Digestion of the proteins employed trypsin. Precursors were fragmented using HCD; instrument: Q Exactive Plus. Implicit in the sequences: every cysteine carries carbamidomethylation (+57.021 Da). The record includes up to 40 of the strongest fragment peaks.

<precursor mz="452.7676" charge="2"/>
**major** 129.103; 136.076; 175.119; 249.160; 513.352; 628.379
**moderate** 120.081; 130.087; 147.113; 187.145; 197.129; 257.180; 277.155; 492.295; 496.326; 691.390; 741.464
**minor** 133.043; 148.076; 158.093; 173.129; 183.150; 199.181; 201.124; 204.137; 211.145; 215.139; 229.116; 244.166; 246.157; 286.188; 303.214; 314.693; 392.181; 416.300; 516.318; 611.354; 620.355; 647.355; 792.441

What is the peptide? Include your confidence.
1. YIDPLKR (firm)

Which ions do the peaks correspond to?
136.08 [imm(Y)] | 513.35 [y4+] | 249.16 [a2+] | 175.12 [y1+] | 628.38 [y5+] | 257.18 [y4++] | 496.33 [y4-NH3+] | 277.16 [b2+] | 741.46 [y6+] | 416.30 [y3+] | 158.09 [y1-NH3+] | 303.21 [y2+] | 183.15 [int(PL-CO)] | 314.69 [y5++] | 286.19 [y2-NH3+] | 211.15 [int(PL)] | 392.18 [b3+] | 611.35 [y5-NH3+]

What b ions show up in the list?
b2 and b3.

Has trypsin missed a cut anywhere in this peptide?
1 missed, following K6.

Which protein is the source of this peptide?
Procollagen-lysine,2-oxoglutarate 5-dioxygenase 2 (PLOD2, O00469), residues 199 to 205.